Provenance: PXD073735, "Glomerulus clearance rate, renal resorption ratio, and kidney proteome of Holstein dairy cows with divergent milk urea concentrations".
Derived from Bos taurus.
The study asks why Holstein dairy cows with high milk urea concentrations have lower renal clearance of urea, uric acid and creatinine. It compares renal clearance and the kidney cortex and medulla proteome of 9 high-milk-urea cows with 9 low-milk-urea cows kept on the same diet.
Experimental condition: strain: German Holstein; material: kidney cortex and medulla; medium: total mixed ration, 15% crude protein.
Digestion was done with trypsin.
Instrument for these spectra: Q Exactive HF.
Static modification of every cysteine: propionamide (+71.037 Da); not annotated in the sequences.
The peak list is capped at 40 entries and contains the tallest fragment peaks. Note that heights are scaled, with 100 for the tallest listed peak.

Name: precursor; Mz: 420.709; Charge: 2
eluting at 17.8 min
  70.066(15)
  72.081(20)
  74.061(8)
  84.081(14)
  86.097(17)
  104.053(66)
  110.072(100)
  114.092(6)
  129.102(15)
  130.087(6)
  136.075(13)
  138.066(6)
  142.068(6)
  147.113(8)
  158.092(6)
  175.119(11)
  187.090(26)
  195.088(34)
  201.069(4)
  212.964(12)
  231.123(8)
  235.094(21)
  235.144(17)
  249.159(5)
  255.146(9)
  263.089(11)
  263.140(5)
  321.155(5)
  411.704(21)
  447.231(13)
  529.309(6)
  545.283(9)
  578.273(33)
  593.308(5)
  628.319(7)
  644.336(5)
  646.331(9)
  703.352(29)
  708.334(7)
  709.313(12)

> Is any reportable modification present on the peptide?
Modifications to report: none.

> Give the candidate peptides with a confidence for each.
HGTWSPR - firm, 98%

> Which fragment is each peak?
70.066 (imm. P), 74.061 (imm. T), 110.072 (imm. H), 158.092 (y1-17), 175.119 (y1), 195.088 (b2), 255.146 (y2-17), 411.704 (precursor-18(2+)), 545.283 (y4), 628.319 (y5-18), 646.331 (y5), 703.352 (y6)